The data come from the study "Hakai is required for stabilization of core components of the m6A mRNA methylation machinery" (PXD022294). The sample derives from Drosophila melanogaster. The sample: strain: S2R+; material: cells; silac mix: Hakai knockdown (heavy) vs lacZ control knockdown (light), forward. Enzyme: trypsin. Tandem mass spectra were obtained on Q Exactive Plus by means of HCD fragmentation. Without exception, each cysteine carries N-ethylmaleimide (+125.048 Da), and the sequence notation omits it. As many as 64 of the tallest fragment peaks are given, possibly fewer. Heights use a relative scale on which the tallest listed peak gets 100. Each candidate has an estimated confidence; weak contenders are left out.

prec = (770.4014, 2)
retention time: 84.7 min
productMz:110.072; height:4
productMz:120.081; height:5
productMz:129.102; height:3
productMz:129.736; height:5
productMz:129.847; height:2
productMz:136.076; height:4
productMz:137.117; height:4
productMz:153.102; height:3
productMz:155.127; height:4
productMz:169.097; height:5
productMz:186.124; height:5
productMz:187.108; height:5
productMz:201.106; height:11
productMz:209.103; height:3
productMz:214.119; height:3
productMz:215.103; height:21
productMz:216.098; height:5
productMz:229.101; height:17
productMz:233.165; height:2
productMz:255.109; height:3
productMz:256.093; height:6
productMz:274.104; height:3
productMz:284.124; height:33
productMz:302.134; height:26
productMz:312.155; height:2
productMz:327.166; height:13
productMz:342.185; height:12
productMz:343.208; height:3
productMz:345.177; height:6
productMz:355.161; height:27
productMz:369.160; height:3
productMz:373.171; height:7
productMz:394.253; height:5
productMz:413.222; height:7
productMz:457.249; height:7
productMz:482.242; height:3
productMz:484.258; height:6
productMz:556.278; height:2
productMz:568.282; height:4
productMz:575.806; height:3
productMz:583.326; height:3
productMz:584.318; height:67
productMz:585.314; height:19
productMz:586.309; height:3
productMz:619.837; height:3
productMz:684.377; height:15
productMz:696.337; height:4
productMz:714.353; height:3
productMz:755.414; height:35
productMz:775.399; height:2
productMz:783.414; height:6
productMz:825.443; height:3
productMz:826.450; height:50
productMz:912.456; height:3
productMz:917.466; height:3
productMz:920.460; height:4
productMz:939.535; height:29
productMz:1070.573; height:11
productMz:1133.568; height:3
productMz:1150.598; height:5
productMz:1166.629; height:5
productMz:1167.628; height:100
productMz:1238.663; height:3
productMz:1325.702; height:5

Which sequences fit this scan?
VDSAPMLAAVQNSTK(+8.01), almost certain, 99%

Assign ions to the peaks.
{"137.117": "y1-H2O", "155.127": "y1", "169.097": "internal AP", "187.108": "a2", "201.106": "internal PM-CO", "215.103": "b2", "229.101": "internal PM", "256.093": "internal DSA-H2O", "274.104": "internal DSA", "284.124": "b3-H2O", "302.134": "b3", "342.185": "internal PML", "343.208": "y3", "345.177": "a4", "355.161": "b4-H2O", "373.171": "b4", "413.222": "internal APML", "457.249": "y4", "484.258": "internal PMLAA", "568.282": "y5-NH3", "575.806": "y11-NH3++", "583.326": "internal PMLAAV", "584.318": "y11++", "585.314": "y5", "619.837": "y12++", "684.377": "y6", "696.337": "b7-H2O", "714.353": "b7", "755.414": "y7", "826.450": "y8", "939.535": "y9", "1070.573": "y10", "1150.598": "y11-NH3", "1167.628": "y11", "1238.663": "y12", "1325.702": "y13"}

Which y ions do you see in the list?
y1, y3, y4, y5, y6, y7, y8, y9, y10, y11, y12 and y13.

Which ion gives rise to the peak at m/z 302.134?
The identity of the m/z 302.134 peak is b3: the first 3 residues (VDS), charge 1+.

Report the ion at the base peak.
Identity of m/z 1167.628: y11 - the last 11 residues (PMLAAVQNSTK), charge 1+.

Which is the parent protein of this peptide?
Protein misato (mst, O01939), residues 507 to 521.